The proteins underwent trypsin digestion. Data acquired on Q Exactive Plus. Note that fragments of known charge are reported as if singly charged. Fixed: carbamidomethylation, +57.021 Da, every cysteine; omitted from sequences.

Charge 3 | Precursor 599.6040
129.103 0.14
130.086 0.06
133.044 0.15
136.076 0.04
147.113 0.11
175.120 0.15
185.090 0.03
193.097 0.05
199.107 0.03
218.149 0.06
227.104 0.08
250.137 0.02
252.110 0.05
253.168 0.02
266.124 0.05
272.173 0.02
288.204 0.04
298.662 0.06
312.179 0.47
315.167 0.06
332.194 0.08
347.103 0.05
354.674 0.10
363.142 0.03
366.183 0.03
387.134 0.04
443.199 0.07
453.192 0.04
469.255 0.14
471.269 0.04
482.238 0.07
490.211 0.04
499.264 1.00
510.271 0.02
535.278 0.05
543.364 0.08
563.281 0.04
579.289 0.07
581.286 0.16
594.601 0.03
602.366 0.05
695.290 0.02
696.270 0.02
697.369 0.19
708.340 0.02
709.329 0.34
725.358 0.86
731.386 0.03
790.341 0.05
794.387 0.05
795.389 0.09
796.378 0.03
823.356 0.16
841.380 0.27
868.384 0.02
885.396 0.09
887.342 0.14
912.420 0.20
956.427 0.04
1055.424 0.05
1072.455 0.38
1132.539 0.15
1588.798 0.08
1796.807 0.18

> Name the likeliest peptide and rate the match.
LRDNPECADQEHNAK
Probability: 0.99
Also possible: n/a

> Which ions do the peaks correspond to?
y1-H2O 129.103; y1-NH3 130.086; immonium C(cam) 133.044; y1 147.113; internal PE-CO 199.107; y2 218.149; internal PE 227.104; b4^2 250.137; internal HN 252.110; b2-NH3 253.168; b5^2 298.662; y3-NH3 315.167; y3 332.194; internal CAD 347.103; b6-NH3^2 354.674; internal PEC 387.134; b7^2 443.199; y4 469.255; a4 471.269; b4-NH3 482.238; b4 499.264; b5-NH3 579.289; a6 697.369; b6-NH3 708.340; y6-NH3 709.329; b6 725.358; b13^2 790.341; y7 841.380; b7 885.396; y8 912.420; b8 956.427; y9-NH3 1055.424; y9 1072.455; p 1796.807

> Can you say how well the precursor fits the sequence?
The error is -0.3 ppm, given a calculated m/z of 599.6042.

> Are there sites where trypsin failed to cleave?
1, on the C-terminal side of R2.

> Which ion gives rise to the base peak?
It is b4 at m/z 499.264: the first 4 residues (LRDN), charge 1+.